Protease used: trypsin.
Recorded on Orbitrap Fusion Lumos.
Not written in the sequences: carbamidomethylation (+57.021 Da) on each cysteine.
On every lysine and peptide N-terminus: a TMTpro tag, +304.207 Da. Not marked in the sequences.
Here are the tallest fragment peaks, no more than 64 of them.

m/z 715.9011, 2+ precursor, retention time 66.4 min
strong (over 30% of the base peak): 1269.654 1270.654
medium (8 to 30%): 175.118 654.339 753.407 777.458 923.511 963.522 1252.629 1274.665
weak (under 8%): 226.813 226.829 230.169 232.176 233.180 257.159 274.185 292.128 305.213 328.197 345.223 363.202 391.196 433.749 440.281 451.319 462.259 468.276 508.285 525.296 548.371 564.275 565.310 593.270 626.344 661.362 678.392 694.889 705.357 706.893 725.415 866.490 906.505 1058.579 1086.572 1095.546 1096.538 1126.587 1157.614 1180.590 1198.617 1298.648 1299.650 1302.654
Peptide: YGEVIGYAVR
Posterior probability: 99%
Explained intensity: 34% | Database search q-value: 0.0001 | Measured neutral mass: 1429.788 Da
Fragment ions: 175.118 (y1), 274.185 (y2), 345.223 (y3), 508.285 (y4), 565.310 (y5), 678.392 (y6), 777.458 (y7), 906.505 (y8), 963.522 (y9), 468.276 (b1), 525.296 (b2), 654.339 (b3), 753.407 (b4), 866.490 (b5), 923.511 (b6), 1086.572 (b7), 1157.614 (b8), 257.159 (y2-17), 328.197 (y3-17), 661.362 (y6-17), 440.281 (a1), 626.344 (a3), 725.415 (a4), 1058.579 (a7), 706.893 (precursor-18^2), 292.128 (internal GYA), 391.196 (internal GYAV), 305.213 (cleaved tag)